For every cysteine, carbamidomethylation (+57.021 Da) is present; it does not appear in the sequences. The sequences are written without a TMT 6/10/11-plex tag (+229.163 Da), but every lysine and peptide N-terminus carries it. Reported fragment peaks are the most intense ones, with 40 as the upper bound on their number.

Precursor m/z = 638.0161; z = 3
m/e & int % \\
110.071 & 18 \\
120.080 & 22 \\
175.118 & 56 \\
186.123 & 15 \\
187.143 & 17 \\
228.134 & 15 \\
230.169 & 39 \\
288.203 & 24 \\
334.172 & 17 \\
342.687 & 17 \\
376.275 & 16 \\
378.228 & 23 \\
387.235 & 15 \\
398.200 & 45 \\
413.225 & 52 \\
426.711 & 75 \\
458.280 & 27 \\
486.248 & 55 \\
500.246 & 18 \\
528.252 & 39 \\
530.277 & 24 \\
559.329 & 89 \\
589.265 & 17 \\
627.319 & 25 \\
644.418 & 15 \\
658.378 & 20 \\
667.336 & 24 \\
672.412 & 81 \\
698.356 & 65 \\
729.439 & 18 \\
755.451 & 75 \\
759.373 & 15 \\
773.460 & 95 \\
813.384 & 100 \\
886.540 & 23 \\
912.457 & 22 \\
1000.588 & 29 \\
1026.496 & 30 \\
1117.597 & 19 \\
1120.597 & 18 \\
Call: VETITLNVDAVDTHR
Confidence in the match: near certain, 99%
Modified residues: only the fixed ones
Precursor error: +0.0 ppm
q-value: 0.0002
Neutral mass: 1911.026 Da
Peak annotations:
* 110.071 = imm(H)
* 175.118 = y1
* 228.134 = LN internal
* 230.169 = tag ion
* 413.225 = y3
* 458.280 = b2
* 528.252 = y4
* 559.329 = b3
* 627.319 = y5
* 644.418 = a4
* 672.412 = b4
* 698.356 = y6
* 755.451 = b5-H2O
* 773.460 = b5
* 813.384 = y7
* 886.540 = b6
* 912.457 = y8
* 1000.588 = b7
* 1026.496 = y9

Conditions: Species listed for the study: Homo sapiens and Mus musculus. Experimental condition: method: TMT isobaric labelling, high pH reversed-phase fractionation, nanoLC-MS/MS DDA; fraction: fraction 10. Enzymatic digestion was performed using trypsin. Fragment ions were generated by HCD.